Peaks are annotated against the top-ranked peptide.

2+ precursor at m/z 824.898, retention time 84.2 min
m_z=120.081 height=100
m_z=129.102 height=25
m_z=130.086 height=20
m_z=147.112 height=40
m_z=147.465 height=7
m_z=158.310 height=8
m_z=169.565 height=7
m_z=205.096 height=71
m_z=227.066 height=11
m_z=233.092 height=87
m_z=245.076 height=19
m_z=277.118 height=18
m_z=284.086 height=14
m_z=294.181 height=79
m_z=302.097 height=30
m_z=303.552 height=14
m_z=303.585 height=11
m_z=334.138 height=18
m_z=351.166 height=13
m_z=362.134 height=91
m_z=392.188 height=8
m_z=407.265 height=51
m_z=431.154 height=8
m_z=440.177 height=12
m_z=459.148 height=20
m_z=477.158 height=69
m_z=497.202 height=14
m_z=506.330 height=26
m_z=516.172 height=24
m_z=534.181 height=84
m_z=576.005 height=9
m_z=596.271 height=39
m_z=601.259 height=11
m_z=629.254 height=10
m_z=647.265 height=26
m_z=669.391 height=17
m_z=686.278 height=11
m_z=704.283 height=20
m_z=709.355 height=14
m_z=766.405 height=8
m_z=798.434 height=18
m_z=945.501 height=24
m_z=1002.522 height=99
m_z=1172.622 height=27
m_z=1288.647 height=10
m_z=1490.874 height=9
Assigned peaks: 147.11 = y1, 294.18 = y2, 407.27 = y3, 506.33 = y4, 669.39 = y5, 798.43 = y6, 945.50 = y7, 1002.52 = y8, 1172.62 = y10, 233.09 = b2, 362.13 = b3, 477.16 = b4, 534.18 = b5, 647.27 = b6, 704.28 = b7, 129.10 = y1-H2O, 130.09 = y1-NH3, 459.15 = b4-H2O, 516.17 = b5-H2O, 629.25 = b6-H2O, 686.28 = b7-H2O, 205.10 = a2, 334.14 = a3, 227.07 = int(ED-H2O), 245.08 = int(ED), 277.12 = int(FE), 284.09 = int(EDG-H2O), 302.10 = int(EDG), 440.18 = int(FEY), 497.20 = int(GFEY), 120.08 = immonium F
Top candidate: (+27.99)-GFEDGLGFEYVIFK [probable, 85%]
PTMs: formylation on the N-terminus | Share of listed intensity explained: 87% | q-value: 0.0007 | Source protein: Acyl-coenzyme A thioesterase THEM4 (THEM4, A1A4L1) | Position in protein: 114-127 | Measured neutral mass: 1647.781 Da | Order not fixed by the main ion series: G1-F2

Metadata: The sample was prepared from Bos taurus. Sample conditions: strain: German Holstein; material: kidney cortex and medulla; medium: total mixed ration, 15% crude protein. Enzyme used for proteolysis: trypsin. Mass spectrometer used: Q Exactive HF.